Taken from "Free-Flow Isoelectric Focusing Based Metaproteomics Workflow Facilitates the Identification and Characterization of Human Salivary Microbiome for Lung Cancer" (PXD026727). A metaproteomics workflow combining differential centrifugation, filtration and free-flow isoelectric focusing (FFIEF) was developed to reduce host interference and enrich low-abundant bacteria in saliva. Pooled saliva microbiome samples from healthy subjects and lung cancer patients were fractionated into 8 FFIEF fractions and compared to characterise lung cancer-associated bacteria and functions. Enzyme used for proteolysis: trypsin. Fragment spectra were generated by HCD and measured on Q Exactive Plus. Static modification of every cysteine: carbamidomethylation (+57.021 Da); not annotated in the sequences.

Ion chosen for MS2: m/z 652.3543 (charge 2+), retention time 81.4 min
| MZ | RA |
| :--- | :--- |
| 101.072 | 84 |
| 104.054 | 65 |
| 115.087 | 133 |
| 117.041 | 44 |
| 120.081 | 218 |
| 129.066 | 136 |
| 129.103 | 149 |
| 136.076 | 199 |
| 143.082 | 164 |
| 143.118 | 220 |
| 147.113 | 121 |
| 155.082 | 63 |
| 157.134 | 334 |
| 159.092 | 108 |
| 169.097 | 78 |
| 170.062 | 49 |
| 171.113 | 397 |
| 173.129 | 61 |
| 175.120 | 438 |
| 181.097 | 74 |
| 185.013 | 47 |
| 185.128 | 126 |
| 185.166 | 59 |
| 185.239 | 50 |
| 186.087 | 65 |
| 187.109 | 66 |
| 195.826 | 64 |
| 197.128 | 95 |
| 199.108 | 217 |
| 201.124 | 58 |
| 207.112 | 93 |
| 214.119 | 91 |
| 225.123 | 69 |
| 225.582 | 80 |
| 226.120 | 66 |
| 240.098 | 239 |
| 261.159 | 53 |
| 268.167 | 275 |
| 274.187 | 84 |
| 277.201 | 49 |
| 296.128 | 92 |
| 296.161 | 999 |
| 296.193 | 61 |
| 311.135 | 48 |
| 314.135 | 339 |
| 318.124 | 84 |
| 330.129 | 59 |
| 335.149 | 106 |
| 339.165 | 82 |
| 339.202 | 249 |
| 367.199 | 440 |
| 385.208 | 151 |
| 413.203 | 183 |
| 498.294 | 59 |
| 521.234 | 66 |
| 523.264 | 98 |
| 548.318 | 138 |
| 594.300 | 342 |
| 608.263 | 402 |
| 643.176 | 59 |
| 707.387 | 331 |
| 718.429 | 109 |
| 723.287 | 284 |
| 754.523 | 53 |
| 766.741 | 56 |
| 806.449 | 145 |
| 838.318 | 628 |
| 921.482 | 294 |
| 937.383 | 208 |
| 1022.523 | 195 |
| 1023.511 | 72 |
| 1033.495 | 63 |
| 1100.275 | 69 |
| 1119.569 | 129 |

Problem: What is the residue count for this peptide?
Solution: Number of residues: 12.

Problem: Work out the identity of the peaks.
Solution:
136.076  immonium Y
157.134  a2
175.120  y1
185.128  b2
296.128  int(PTD-H2O)
314.135  int(PTD)
413.203  int(PTDV)
523.264  y4
594.300  y5
707.387  y6
806.449  y7
921.482  y8
1022.523  y9
1023.511  y9 iso1
1119.569  y10

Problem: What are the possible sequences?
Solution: ALPTDVLANAYR, probability 0.99

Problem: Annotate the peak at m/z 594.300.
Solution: The ion y5 accounts for m/z 594.300: the last 5 residues (ANAYR), charge 1+.

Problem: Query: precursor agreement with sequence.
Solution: Calculated m/z 652.3539 implies an error of +0.6 ppm.